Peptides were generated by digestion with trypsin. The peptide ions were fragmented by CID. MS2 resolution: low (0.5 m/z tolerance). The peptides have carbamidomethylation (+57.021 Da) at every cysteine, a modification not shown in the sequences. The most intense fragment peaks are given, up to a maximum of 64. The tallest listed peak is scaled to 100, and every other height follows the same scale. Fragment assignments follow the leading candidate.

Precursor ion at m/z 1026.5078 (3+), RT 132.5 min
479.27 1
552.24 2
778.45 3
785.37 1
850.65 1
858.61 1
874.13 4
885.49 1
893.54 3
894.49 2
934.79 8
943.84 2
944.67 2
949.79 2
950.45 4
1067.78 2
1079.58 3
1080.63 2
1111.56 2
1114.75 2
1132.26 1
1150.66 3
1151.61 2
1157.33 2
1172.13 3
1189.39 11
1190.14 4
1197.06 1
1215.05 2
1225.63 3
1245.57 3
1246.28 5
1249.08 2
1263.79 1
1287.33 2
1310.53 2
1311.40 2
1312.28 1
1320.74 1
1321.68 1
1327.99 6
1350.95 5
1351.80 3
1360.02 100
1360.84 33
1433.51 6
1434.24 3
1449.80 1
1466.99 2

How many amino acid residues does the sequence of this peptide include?
It has 28 residues.

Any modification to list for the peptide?
Yes, as follows: oxidation on M3 and oxidation on M27.

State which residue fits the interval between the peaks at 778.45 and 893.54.
The residue mass of aspartate (D) is 115.03, which matches the gap of 115.09.

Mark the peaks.
y7 (778.45), y8 (893.54), y10 (1079.58), y14 (1449.80), y20(2+) (1067.78), y22(2+) (1189.39), y24(2+) (1311.40), y25(2+) (1360.02), y26(2+) (1433.51), b8 (944.67), y8 M+1 (894.49), y10 M+1 (1080.63)

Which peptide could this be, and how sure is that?
VLM(+15.99)PMINEAVYTLHEGIASVDAIDNAM(+15.99)K - 90%; alternatively VLMPM(+15.99)INEAVYTLHEGIASVDAIDNAM(+15.99)K - 10%
The peaks do not settle the modification site.